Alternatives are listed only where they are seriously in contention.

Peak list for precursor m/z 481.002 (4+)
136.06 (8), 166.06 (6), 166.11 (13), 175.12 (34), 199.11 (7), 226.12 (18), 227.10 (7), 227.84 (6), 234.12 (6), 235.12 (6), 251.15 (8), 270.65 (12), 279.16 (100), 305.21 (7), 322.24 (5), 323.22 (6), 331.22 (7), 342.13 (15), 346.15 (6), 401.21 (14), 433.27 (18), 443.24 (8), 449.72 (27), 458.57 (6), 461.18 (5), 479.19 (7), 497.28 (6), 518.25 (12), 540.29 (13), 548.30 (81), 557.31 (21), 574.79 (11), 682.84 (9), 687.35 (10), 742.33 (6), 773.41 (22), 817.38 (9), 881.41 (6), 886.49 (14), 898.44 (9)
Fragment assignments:
y1 175.12
y2 331.22
y2 2+ 166.11
y4 557.31
y4 2+ 279.16
y7 898.44
y7 2+ 449.72
y8 2+ 518.25
y9 2+ 574.79
y11 2+ 687.35
y11 3+ 458.57
b1 433.27
b2 548.30
b4 773.41
b5 886.49
b9 2+ 682.84
y3-NH3 443.24
y4-NH3 540.29
y4-NH3 2+ 270.65
y7-NH3 881.41
internal-PE-CO 199.11
internal-PQ 226.12
internal-PE 227.10
internal-HP 235.12
internal-LH 251.15
internal-PED 342.13
internal-HPED 479.19
cleaved tag 305.21
Call: [+304.2071]-QDPQLHPEDPERR [confident, 99%]
Modified residues: a TMTpro tag on the N-terminus; Formula: C75[13C]7H130N24[15N]2O27; Calculated monoisotopic mass: 1919.9774 Da; Explained intensity: 86%; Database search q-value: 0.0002; From protein: Large ribosomal subunit protein bL28m (MRPL28, Q13084); Residues: 172-184; Observed mass: 1919.979 Da; Residues the ladder does not order: P3-Q4, P7-D9, P10-E11

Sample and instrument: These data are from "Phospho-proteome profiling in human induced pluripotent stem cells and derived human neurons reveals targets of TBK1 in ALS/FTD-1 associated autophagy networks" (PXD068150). Taxonomy: Homo sapiens. Sample conditions: method: TMTpro 18-plex, Orbitrap HCD MS2. The digesting enzyme was trypsin. Acquired with HCD fragmentation.